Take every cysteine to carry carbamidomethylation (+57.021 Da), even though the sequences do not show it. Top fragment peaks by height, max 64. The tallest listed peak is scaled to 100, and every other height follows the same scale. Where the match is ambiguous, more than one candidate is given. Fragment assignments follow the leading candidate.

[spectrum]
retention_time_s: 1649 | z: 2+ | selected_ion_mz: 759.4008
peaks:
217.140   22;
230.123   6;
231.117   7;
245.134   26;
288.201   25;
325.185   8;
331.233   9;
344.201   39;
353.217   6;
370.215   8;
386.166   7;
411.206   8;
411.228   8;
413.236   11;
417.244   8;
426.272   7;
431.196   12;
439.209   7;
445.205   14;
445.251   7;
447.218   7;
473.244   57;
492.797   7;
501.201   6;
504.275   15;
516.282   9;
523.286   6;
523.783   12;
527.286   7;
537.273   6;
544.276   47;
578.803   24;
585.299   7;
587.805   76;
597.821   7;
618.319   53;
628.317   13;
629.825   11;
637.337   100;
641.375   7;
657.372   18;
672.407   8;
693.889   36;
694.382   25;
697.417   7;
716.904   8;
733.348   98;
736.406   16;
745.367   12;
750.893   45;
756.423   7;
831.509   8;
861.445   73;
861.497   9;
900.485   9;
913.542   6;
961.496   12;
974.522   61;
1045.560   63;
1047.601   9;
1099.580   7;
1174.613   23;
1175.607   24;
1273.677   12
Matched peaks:
mz,ion
217.14,a2
245.13,b2
288.20,y2
344.20,b3
413.24,int(IVEA)
417.24,y3
445.21,int(KDNS)
445.25,a4
473.24,b4
504.28,y4
516.28,a5
523.29,y9++
544.28,b5
578.80,y10-H2O++
587.81,y10++
618.32,y5
637.34,y11++
657.37,b6
693.89,y12++
733.35,y6
750.89,parent-NH3++
861.45,y7
900.49,b8
974.52,y8
1045.56,y9
1174.61,y10
1175.61,y10 iso1
1273.68,y11
Best hit: MIVEALKDNSELR
Posterior probability: 99%
Mods: none; Formula: C64H112N18O22S; Precursor error: -3.2 ppm; Matched intensity: 76%; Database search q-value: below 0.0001; Precursor neutral mass: 1516.787 Da

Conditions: The material is from Flavobacterium sp. F52. Cultures harvested at mid-late growth, lysed by boiling in LDS buffer, single SDS-PAGE gel band excised, reduced/alkylated, trypsin digested; nanoLC-ESI-MS/MS on Orbitrap Fusion, 60 min gradient, 25 cm column; MaxQuant LFQ. Experimental condition: strain: DSM2064 (UW101); material: whole cells; medium: minimal A medium with xyloglucan. The proteins had been digested by trypsin. Instrument: Orbitrap Fusion.